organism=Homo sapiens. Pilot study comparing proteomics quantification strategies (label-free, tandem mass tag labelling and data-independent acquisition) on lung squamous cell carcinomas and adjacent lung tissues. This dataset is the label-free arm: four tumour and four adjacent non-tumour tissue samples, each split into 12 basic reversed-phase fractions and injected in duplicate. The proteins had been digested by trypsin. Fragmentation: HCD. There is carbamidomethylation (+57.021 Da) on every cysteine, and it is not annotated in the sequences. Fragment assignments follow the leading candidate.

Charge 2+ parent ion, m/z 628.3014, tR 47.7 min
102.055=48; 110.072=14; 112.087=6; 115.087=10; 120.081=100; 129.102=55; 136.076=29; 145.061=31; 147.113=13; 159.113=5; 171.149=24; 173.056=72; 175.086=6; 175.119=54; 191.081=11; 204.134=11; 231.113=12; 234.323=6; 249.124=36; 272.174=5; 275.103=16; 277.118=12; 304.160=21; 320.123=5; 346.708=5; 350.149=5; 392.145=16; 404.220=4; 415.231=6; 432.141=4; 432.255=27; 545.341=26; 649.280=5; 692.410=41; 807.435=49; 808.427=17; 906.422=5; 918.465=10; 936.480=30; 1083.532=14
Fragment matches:
mz,ion
175.119,y1 +R
304.160,y2 +E
432.255,y3 +K
545.341,y4 +L
692.410,y5 +F
346.708,y5^2+
807.435,y6 +D
404.220,y6^2+
936.480,y7 +E
173.056,b1 +(+43.01)-E
320.123,b2 +F
415.231,y3-NH3
918.465,y7-H2O
145.061,a1
249.124,FE-CO internal
277.118,FE internal
392.145,FED internal
102.055,immonium E
112.087,immonium R-NH3
120.081,immonium F
Likeliest peptide: (+43.01)-EFEDFLKER
Estimated confidence: high
Precursor mass error: +0.1 ppm
Cleavages seen: 8 of 8
From protein: Proline-serine-threonine phosphatase-interacting protein 2 (PSTPIP2, Q9H939)
Species: Homo sapiens
Neutral mass: 1254.588 Da